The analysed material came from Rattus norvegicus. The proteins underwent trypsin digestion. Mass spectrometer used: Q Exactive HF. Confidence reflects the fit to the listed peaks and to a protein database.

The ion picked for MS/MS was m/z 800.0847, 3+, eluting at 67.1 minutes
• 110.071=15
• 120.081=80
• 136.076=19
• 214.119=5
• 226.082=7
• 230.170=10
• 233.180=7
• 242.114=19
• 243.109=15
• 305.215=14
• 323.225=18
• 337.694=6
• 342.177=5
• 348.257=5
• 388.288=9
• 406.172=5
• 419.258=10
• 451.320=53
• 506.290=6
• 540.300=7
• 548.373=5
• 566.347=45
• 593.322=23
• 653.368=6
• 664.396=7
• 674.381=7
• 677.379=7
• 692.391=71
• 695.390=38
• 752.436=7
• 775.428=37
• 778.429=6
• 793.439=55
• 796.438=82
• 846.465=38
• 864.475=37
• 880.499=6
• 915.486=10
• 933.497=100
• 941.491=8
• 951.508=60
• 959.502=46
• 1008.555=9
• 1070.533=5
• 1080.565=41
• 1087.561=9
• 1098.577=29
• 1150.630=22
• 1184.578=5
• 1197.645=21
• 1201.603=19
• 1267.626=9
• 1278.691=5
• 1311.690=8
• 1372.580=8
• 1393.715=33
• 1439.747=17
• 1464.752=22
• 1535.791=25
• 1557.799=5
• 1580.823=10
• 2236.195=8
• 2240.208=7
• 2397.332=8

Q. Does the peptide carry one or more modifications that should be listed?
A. Yes, it is modified: a TMTpro tag on the N-terminus and a TMTpro tag on K16.

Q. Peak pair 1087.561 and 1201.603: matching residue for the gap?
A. A gap of 114.042 fits asparagine (N), residue mass 114.043.

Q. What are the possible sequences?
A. (+304.21)-NSSVTASFVNQYTEDK(+304.21) [99%]

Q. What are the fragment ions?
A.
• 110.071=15 none
• 120.081=80 F immonium
• 136.076=19 Y immonium
• 214.119=5 int VN
• 226.082=7 none
• 230.170=10 none
• 233.180=7 none
• 242.114=19 none
• 243.109=15 int NQ
• 305.215=14 cleaved tag
• 323.225=18 none
• 337.694=6 none
• 342.177=5 int VNQ
• 348.257=5 none
• 388.288=9 none
• 406.172=5 int NQY
• 419.258=10 b1
• 451.320=53 y1
• 506.290=6 b2
• 540.300=7 none
• 548.373=5 none
• 566.347=45 y2
• 593.322=23 b3
• 653.368=6 none
• 664.396=7 a4
• 674.381=7 b4-H2O
• 677.379=7 y3-H2O
• 692.391=71 b4
• 695.390=38 y3
• 752.436=7 none
• 775.428=37 b5-H2O
• 778.429=6 y4-H2O
• 793.439=55 b5
• 796.438=82 y4
• 846.465=38 b6-H2O
• 864.475=37 b6
• 880.499=6 none
• 915.486=10 none
• 933.497=100 b7-H2O
• 941.491=8 y5-H2O
• 951.508=60 b7
• 959.502=46 y5
• 1008.555=9 none
• 1070.533=5 y6-NH3
• 1080.565=41 b8-H2O
• 1087.561=9 y6
• 1098.577=29 b8
• 1150.630=22 none
• 1184.578=5 y7-NH3
• 1197.645=21 b9
• 1201.603=19 y7
• 1267.626=9 none
• 1278.691=5 none
• 1311.690=8 b10
• 1372.580=8 none
• 1393.715=33 none
• 1439.747=17 b11
• 1464.752=22 none
• 1535.791=25 none
• 1557.799=5 none
• 1580.823=10 none
• 2236.195=8 none
• 2240.208=7 none
• 2397.332=8 none

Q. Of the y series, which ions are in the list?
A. y1, y2, y3, y4, y5, y6 and y7.

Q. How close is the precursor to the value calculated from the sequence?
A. Theoretical m/z = 800.0842, thus error = +0.6 ppm.